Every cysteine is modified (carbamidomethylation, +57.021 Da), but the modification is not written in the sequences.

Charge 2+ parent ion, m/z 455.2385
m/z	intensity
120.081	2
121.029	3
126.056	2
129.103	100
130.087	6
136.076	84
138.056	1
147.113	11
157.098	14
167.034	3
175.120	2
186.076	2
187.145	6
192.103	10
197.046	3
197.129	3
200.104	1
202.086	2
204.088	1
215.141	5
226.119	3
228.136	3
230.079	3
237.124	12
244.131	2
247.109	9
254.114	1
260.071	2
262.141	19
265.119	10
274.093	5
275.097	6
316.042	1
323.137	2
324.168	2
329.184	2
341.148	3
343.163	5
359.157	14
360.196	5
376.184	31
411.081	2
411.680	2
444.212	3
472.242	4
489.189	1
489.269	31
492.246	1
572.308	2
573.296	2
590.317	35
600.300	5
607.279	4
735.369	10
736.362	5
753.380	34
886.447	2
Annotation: 147.113 (y1 +K) | 262.141 (y2 +D) | 376.184 (y3 +N) | 489.269 (y4 +L) | 590.317 (y5 +T) | 753.380 (y6 +Y) | 157.098 (b2 +GV) | 130.087 (y1-NH3) | 244.131 (y2-H2O) | 359.157 (y3-NH3) | 472.242 (y4-NH3) | 572.308 (y5-H2O) | 735.369 (y6-H2O) | 129.103 (a2) | 187.145 (int TL-CO) | 197.129 (int TL-H2O) | 215.141 (int TL) | 228.136 (int LN) | 230.079 (int ND) | 237.124 (int YT-CO) | 247.109 (int YT-H2O) | 265.119 (int YT) | 329.184 (int TLN) | 343.163 (int LND) | 444.212 (int TLND) | 492.246 (int YTLN) | 136.076 (immonium Y)
Peptide call: GVYTLNDK [firm]
Modified residues: none
Chemical formula: C40H64N10O14
Theoretical neutral mass: 908.4603 Da
Precursor mass error: +2.3 ppm
Matched intensity: 84%
Backbone bonds with an ion: 6 of 7
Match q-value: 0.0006
Neutral mass: 908.462 Da

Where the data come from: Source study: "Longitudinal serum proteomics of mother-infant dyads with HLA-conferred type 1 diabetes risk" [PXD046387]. Sample source (organism): Homo sapiens. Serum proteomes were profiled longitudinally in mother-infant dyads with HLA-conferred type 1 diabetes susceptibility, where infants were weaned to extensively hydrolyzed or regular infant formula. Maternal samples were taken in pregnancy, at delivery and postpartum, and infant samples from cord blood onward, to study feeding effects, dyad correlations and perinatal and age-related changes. Sample details: material: serum; clinical group: HLA-conferred type 1 diabetes risk. Digestion of the proteins employed trypsin. Instrument and fragmentation method: Q Exactive HF, HCD.